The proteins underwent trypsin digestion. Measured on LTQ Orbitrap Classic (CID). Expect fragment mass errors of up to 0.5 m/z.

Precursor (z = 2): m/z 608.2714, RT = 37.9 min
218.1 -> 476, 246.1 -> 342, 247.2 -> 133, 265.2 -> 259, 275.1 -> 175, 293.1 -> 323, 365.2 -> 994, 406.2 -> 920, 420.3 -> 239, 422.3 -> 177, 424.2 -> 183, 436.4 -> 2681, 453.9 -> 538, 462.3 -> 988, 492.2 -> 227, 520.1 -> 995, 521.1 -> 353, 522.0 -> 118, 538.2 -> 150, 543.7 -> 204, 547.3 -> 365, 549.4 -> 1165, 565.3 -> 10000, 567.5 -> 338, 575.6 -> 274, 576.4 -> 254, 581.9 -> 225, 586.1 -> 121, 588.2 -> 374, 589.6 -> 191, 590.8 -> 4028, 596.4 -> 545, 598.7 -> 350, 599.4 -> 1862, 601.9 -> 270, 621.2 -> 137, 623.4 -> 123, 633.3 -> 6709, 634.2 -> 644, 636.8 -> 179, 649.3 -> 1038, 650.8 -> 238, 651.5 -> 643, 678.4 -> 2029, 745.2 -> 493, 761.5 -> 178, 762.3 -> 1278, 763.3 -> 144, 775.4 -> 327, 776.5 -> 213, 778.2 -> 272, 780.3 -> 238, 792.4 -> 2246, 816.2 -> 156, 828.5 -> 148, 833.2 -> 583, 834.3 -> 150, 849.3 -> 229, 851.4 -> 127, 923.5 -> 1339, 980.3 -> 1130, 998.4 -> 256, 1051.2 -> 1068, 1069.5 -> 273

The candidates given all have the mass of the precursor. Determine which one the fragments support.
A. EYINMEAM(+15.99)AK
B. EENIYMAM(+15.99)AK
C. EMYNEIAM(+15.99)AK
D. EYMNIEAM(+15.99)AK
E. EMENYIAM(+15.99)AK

EYMNIEAM(+15.99)AK, option D. b and y ions matched: 15 for A, 11 for B, 14 for C, 17 for D and 10 for E.

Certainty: very strong
Peaks accounted for:
218.1 → y2
265.2 → a2
293.1 → b2
365.2 → y3
406.2 → b3-18
436.4 → y4
462.3 → y8^2+
520.1 → b4-18
521.1 → b4-18 iso1
538.2 → b4
543.7 → y9^2+
547.3 → y5-18
565.3 → y5
599.4 → p-18^2+
633.3 → b5-18
634.2 → b5-18 iso1
651.5 → b5
678.4 → y6
762.3 → b6-18
775.4 → y7-17
776.5 → y7-17 iso1
780.3 → b6
792.4 → y7
851.4 → b7
923.5 → y8
998.4 → b8
1069.5 → b9